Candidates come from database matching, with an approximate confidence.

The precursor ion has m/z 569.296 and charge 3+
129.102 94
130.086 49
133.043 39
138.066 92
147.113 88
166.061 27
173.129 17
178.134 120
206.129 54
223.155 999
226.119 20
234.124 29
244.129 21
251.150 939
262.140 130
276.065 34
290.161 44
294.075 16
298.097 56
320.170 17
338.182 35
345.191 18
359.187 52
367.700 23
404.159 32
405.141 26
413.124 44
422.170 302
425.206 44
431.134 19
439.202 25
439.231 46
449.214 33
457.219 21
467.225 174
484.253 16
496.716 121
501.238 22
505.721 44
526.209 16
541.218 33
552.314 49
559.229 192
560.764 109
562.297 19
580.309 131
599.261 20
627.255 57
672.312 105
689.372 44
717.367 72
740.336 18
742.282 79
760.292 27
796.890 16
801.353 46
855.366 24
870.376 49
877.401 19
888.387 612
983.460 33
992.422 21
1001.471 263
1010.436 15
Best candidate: LKGTFASLSELHC(cam)DK
Match confidence: probable, 90%
Modified residues: carbamidomethylation on C13; Formula: C74H120N20O24S; Calculated monoisotopic mass: 1704.8505 Da; Explained intensity: 39%; Cleavages seen: 9 of 14; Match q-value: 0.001; Specificity: one end was not made by the enzyme; Order not shown by the fragments: K2-S7
Ion assignments:
- y7, 888.387
- y3, 422.170
- y8, 1001.471
- y4, 559.229
- internal SELH, 467.225
- y2, 262.140
- y5, 672.312
- y1-H2O, 129.102
- y1, 147.113
- y7-H2O, 870.376
- y1-NH3, 130.086
- y6, 801.353
- internal HC(cam)D, 413.124
- immonium C(cam), 133.043
- y4-H2O, 541.218
- y8-H2O, 983.460
- y3-H2O, 404.159
- y3-NH3, 405.141
- y8 2+, 501.238
- y2-H2O, 244.129
- internal LHC(cam)D, 526.209
- y14 2+, 796.890

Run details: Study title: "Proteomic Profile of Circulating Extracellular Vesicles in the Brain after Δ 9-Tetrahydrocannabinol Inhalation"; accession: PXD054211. The sample material stems from Rattus norvegicus. Experimental condition: strain: Wistar; material: cerebrospinal fluid extracellular vesicles; extract: size-exclusion EV isolation, RIPA lysis, tryptic digest. Enzyme: trypsin. Tandem mass spectra were obtained on Q Exactive HF-X.